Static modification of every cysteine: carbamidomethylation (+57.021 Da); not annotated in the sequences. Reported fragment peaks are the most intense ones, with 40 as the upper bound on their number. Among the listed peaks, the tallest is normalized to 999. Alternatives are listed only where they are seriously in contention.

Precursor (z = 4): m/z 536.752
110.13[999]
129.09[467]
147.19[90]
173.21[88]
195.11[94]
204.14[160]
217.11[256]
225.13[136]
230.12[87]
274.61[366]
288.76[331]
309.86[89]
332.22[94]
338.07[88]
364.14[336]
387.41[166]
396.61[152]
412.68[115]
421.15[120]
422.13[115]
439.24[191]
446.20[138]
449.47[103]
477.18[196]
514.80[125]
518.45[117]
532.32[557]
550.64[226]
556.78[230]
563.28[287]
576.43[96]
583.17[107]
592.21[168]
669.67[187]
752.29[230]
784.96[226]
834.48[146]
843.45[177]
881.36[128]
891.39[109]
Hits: {"HSITHSEVKPFECDICGK": "confident"}
Formula: C91H142N26O30S2
Calculated mass: 2142.9827 Da
Bonds covered: 16 of 17
Measured neutral mass: 2142.979 Da
Annotated peaks:
* 147.19 = y1
* 204.14 = y2
* 364.14 = y3
* 477.18 = y4
* 592.21 = y5
* 752.29 = y6
* 881.36 = y7
* 514.80 = y8^2
* 563.28 = y9^2
* 784.96 = y13^2
* 669.67 = y17^3
* 225.13 = b2
* 439.24 = b4
* 288.76 = b5^2
* 332.22 = b6^2
* 396.61 = b7^2
* 891.39 = b8
* 834.48 = b14^2
* 129.09 = y1-H2O
* 532.32 = parent-H2O^4
* 110.13 = imm(H)

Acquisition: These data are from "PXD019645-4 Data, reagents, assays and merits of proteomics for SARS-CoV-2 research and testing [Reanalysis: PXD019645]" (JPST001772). Peptides were generated by digestion with trypsin. These spectra were measured on Orbitrap Fusion Lumos. Expect fragment mass errors of up to 0.5 m/z.